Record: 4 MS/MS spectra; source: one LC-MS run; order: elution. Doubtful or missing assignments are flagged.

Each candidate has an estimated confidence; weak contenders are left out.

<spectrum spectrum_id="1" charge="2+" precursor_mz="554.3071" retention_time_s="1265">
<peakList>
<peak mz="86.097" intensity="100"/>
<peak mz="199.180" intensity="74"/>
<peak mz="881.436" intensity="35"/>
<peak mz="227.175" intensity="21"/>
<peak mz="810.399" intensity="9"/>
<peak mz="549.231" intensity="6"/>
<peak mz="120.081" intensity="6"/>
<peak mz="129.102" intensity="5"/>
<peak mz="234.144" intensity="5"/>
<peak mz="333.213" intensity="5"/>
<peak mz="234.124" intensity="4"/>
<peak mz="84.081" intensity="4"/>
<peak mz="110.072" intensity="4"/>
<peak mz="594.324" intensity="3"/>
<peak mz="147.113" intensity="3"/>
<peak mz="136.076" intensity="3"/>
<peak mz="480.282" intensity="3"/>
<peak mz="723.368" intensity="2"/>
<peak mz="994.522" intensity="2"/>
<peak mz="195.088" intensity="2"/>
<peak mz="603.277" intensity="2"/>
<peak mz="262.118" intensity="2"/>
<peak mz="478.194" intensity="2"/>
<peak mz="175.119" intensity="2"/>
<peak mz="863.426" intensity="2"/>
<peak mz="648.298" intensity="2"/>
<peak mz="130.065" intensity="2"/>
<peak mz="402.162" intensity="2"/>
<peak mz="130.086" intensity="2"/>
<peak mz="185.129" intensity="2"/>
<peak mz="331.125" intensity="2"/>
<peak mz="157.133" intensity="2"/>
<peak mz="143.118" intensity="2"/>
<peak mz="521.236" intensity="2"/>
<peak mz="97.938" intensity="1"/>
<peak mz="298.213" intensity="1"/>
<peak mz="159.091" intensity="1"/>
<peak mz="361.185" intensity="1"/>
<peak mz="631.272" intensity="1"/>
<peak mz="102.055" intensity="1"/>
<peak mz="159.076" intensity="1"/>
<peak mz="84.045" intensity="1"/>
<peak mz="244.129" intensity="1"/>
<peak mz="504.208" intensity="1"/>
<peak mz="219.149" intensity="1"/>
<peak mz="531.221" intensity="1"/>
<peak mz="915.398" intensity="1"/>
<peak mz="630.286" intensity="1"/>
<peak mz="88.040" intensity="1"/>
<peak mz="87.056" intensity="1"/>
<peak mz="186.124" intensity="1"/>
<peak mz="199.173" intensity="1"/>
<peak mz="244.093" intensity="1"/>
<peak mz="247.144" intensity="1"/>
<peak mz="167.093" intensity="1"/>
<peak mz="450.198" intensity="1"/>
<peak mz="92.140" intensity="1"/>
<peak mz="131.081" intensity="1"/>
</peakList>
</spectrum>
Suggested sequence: LIASENFVSK (0.99)
Molecular formula: C50H82N12O16
Precursor mass error: +2.2 ppm
Explained intensity: 88%
Neutral mass: 1106.600 Da
Termini: one end was not made by the enzyme
Assigned peaks: y1 +K 147.113; y2 +S 234.144; y3 +V 333.213; y4 +F 480.282; y5 +N 594.324; y6 +E 723.368; y7 +S 810.399; y8 +A 881.436; y9 +I 994.522; b2 +LI 227.175; b3 +A 298.213; y1-H2O 129.102; y1-NH3 130.086; y8-H2O 863.426; a2 199.180; int(AS-CO) 131.081; int(IA-CO) 157.133; int(AS) 159.076; int(IA) 185.129; int(FV-CO) 219.149; int(NF-CO) 234.124; int(EN) 244.093; int(FV) 247.144; int(NF) 262.118; int(SEN) 331.125; int(NFV) 361.185; int(ASEN) 402.162; int(SENF) 478.194; imm(E-H2O) 84.045; imm(K-NH3) 84.081; imm(L/I) 86.097; imm(N) 87.056; imm(E) 102.055; imm(F) 120.081

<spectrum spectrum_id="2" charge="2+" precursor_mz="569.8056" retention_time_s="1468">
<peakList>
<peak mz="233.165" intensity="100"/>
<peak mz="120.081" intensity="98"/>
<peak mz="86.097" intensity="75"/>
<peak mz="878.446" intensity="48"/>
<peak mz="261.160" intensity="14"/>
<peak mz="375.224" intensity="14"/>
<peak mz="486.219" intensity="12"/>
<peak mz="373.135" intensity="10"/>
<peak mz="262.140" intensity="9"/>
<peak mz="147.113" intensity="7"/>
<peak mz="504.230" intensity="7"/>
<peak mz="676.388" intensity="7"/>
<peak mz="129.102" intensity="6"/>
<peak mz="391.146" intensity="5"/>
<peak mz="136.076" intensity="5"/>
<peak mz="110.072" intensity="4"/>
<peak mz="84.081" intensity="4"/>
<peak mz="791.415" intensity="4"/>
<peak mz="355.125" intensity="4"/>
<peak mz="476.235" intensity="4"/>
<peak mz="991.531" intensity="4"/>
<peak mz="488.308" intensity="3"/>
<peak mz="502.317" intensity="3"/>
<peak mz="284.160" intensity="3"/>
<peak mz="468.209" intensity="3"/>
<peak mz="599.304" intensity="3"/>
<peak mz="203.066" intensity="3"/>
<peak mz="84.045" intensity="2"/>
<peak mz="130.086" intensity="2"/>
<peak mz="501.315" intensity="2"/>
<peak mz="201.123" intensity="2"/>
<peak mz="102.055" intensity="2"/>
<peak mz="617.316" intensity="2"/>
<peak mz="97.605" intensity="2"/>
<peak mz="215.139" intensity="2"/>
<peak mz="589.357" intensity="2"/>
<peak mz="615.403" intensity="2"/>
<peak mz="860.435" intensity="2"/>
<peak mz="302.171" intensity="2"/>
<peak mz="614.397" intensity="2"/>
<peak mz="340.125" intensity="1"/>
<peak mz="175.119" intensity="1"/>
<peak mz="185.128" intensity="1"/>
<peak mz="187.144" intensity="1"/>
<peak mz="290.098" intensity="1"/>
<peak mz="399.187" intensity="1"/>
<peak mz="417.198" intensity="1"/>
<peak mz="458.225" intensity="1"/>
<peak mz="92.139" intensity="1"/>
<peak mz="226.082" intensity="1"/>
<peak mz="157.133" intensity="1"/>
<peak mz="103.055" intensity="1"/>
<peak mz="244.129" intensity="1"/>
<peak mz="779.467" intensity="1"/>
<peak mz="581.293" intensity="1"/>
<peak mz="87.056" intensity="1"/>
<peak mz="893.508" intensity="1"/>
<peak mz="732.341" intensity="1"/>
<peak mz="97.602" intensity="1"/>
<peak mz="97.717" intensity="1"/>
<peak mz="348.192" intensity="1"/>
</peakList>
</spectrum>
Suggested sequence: FISDSTIIDK (0.99)
Molecular formula: C51H83N11O18
Precursor mass error: +4.3 ppm
Explained intensity: 83%
Protein's organism: Thermoclostridium stercorarium
Neutral mass: 1137.597 Da
Termini: one end was not made by the enzyme
Assigned peaks: y1 +K 147.113; y2 +D 262.140; y3 +I 375.224; y4 +I 488.308; y5 +T 589.357; y6 +S 676.388; y7 +D 791.415; y8 +S 878.446; y9 +I 991.531; b2 +FI 261.160; b3 +S 348.192; y1-H2O 129.102; y1-NH3 130.086; y2-H2O 244.129; y8-H2O 860.435; a2 233.165; int(TI-CO) 187.144; int(IS) 201.123; int(SD) 203.066; int(TI) 215.139; int(STI-H2O) 284.160; int(SDS) 290.098; int(STI) 302.171; int(SDST) 391.146; int(DSTI) 417.198; imm(K-NH3) 84.081; imm(L/I) 86.097; imm(F) 120.081

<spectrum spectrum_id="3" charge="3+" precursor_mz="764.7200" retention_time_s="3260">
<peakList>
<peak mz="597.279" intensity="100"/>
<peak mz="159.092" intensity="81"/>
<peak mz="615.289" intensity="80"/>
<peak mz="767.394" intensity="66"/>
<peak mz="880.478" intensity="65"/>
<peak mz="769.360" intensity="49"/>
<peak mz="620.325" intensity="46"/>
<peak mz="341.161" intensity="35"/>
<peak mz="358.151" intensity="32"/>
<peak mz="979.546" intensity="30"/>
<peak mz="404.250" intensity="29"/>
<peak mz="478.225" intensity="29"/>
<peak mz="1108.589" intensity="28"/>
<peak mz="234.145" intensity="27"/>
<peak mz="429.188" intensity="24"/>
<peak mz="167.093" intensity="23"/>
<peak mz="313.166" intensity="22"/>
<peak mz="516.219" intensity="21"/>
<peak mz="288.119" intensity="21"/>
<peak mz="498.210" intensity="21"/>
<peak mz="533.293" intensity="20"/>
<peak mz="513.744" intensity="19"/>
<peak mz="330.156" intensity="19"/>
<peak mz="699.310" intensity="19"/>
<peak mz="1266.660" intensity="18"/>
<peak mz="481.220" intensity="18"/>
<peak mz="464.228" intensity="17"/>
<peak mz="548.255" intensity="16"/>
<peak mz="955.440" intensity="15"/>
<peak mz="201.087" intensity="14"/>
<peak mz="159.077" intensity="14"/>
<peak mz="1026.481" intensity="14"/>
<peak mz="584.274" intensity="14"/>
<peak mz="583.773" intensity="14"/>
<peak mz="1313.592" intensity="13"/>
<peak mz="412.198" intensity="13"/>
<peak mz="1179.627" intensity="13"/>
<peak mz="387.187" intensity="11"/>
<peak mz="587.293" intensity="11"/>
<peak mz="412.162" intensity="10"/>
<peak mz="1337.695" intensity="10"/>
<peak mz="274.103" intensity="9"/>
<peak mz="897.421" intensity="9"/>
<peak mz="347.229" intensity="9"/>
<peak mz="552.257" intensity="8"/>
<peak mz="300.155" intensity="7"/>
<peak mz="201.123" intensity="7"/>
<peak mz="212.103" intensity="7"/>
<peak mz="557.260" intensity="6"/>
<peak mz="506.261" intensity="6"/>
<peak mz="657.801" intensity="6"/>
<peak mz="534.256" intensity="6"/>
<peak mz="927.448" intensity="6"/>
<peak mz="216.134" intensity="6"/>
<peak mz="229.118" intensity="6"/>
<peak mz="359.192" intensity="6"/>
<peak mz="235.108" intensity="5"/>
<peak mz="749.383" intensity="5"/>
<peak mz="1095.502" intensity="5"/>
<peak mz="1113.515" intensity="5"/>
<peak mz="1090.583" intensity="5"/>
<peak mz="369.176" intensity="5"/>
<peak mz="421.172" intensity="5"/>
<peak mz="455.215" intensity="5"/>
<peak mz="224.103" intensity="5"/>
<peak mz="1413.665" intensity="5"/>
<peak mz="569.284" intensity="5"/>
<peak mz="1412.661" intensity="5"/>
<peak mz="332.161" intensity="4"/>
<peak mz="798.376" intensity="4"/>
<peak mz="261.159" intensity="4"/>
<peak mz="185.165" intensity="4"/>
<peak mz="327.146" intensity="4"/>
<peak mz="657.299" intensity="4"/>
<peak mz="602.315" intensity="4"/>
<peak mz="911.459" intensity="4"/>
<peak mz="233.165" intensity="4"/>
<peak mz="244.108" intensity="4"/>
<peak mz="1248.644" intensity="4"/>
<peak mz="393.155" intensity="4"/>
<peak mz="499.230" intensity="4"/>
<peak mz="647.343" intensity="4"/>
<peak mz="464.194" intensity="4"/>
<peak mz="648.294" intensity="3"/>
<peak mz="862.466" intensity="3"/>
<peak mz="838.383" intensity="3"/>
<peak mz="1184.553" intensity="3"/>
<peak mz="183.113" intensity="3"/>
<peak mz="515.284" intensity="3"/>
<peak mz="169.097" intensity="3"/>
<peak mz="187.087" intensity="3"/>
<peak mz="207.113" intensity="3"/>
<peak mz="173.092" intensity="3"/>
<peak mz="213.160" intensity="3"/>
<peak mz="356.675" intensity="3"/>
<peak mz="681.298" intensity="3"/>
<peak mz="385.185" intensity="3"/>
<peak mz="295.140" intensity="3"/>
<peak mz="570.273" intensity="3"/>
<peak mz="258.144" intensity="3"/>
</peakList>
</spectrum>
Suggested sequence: H[+57.0215]YASVPGWASAEVIFSEGLSK (0.40); alternatively [+57.0215]-HYASVPGWASAEVIFSEGLSK (0.30)
Neutral mass: 2291.138 Da
Assigned peaks, assuming the first: y2 +SK 234.145; y3 +L 347.229; y4 +G 404.250; y5 +E 533.293; y6 +S 620.325; y7 +F 767.394; y8 +I 880.478; y9 +V 979.546; y10 +E 1108.589; y11 +A 1179.627; y12 +S 1266.660; y13 +A 1337.695; b2 +H[+57.0215]Y 358.151; b3 +A 429.188; b4 +S 516.219; b5 +V 615.289; b6²⁺ +P 356.675; b7 +G 769.360; b7²⁺ 385.185; b8 +W 955.440; b8²⁺ 478.225; b9 +A 1026.481; b9²⁺ 513.744; b10 +S 1113.515; b10²⁺ 557.260; b11 +A 1184.553; b12 +E 1313.592; b12²⁺ 657.299; b13 +V 1412.661; y2-H2O 216.134; y5-H2O 515.284; y5-H2O²⁺ 258.144; y6-H2O 602.315; y7-H2O 749.383; y8-H2O 862.466; y10-H2O 1090.583; y12-H2O 1248.644; b4-H2O 498.210; b5-H2O 597.279; b10-H2O 1095.502; b10-H2O²⁺ 548.255; b11-H2O²⁺ 583.773; b12-H2O²⁺ 648.294; a1 167.093; a2 330.156; a5 587.293; a8 927.448; int(AS) 159.077; int(AE-CO) 173.092; int(LS-H2O) 183.113; int(VI-CO) 185.165; int(AE) 201.087; int(LS) 201.123; int(YA-CO) 207.113; int(VI) 213.160; int(EV) 229.118; int(IF-CO) 233.165; int(YA) 235.108; int(GW) 244.108; int(IF) 261.159; int(SEG) 274.103; int(SAE) 288.119; int(AEV) 300.155; int(PGW) 341.161; int(SAEV) 387.187; int(PGWA) 412.198; int(FSEG) 421.172; int(PGWAS) 499.230; imm(W) 159.092; b11-H2O²⁺ isotope 584.274; b12²⁺ isotope 657.801; b13 isotope 1413.665

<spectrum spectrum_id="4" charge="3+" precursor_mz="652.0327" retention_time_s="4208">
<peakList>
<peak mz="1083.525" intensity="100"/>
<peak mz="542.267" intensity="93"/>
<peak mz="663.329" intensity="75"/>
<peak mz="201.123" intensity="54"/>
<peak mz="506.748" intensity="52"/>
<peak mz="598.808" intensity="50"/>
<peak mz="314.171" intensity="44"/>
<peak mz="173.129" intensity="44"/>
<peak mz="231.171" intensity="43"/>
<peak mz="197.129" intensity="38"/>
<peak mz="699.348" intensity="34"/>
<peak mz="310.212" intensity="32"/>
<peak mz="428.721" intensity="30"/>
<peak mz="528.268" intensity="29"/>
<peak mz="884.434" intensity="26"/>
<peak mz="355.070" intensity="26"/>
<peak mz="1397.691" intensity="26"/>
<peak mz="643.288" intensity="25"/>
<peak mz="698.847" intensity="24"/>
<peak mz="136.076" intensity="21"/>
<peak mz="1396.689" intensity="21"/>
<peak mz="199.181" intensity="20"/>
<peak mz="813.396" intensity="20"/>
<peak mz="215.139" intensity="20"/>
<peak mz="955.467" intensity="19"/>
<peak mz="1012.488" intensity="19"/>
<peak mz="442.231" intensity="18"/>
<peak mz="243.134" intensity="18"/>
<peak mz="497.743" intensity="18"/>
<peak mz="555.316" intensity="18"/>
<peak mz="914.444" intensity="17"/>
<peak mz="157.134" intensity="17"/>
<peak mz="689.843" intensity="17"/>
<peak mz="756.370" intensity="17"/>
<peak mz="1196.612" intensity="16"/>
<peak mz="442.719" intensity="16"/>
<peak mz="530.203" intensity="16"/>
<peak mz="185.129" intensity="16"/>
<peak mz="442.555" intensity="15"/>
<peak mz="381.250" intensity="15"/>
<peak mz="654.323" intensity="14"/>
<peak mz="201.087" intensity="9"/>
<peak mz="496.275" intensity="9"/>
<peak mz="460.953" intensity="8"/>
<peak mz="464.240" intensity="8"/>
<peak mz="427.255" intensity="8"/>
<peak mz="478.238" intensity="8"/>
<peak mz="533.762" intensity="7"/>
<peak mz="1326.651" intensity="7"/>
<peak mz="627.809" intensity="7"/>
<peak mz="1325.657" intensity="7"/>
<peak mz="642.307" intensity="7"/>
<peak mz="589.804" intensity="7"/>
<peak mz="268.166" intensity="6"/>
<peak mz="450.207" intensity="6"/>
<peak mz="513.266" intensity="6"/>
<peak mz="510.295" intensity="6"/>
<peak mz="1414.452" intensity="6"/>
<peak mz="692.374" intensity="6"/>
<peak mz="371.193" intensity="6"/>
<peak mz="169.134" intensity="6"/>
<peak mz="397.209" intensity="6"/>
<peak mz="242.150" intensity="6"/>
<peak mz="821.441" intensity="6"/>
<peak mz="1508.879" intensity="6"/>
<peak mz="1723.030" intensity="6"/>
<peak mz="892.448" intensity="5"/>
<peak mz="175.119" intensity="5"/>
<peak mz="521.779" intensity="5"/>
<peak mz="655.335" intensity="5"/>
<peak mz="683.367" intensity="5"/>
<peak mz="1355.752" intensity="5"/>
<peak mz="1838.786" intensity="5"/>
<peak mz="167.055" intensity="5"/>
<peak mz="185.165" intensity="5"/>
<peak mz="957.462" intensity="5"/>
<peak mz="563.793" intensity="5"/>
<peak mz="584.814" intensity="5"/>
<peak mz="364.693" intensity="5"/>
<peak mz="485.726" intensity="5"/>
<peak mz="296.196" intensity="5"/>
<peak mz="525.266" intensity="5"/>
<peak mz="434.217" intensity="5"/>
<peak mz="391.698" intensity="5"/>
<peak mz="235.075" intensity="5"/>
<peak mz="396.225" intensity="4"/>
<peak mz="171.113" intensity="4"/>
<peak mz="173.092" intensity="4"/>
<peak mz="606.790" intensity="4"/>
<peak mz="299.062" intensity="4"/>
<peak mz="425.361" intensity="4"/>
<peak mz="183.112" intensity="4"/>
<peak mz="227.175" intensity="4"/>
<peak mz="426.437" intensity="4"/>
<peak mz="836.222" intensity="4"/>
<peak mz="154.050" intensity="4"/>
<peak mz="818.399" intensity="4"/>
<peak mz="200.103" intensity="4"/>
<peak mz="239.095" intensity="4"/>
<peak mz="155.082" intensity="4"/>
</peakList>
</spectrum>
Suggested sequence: SM[+15.9949]TGHLLGAAGAIEAIITVL (0.99)
Molecular formula: C86H148N22O27S
Precursor mass error: +8.1 ppm
Explained intensity: 70%
Protein's organism: Acetivibrio thermocellus
Neutral mass: 1953.076 Da
Termini: one end was not made by the enzyme
Assigned peaks: y2 +VL 231.171; b2 +SM[+15.9949] 235.075; b5 +TGH 530.203; b6 +L 643.288; b7 +L 756.370; b8 +G 813.396; b9 +A 884.434; b9²⁺ 442.719; b10 +A 955.467; b10²⁺ 478.238; b11 +G 1012.488; b11²⁺ 506.748; b12 +A 1083.525; b12²⁺ 542.267; b13 +I 1196.612; b13²⁺ 598.808; b14 +E 1325.657; b14²⁺ 663.329; b15 +A 1396.689; b15²⁺ 698.847; b7-CH4SO 692.374; b11-H2O²⁺ 497.743; b13-H2O²⁺ 589.804; b14-H2O²⁺ 654.323; b15-H2O²⁺ 689.843; int(AI-CO) 157.134; int(LG) 171.113; int(EA-CO) 173.092; int(TV-CO) 173.129; int(TV-H2O) 183.112; int(AI) 185.129; int(IT-H2O) 197.129; int(LL-CO) 199.181; int(GAA) 200.103; int(EA) 201.087; int(TV) 201.123; int(IT) 215.139; int(LL) 227.175; int(LGA) 242.150; int(IE) 243.134; int(AIE) 314.171; int(GAIE) 371.193; int(IEAI) 427.255; b15²⁺ isotope 699.348; b14 isotope 1326.651; b15 isotope 1397.691

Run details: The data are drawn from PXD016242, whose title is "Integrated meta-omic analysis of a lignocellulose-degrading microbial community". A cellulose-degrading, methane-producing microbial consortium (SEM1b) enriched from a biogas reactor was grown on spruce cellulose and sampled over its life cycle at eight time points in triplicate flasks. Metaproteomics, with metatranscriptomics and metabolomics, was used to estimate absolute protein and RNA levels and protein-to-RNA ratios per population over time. Sample details: organism: SEM1b microbial consortium (Ruminiclostridium thermocellum, Coprothermobacter proteolyticus, Methanothermobacter thermautotrophicus and others); material: cells from culture; medium: spruce cellulose medium; time: 38 h. Cleavage enzyme: trypsin. Acquisition details: instrument Q Exactive, fragmentation HCD.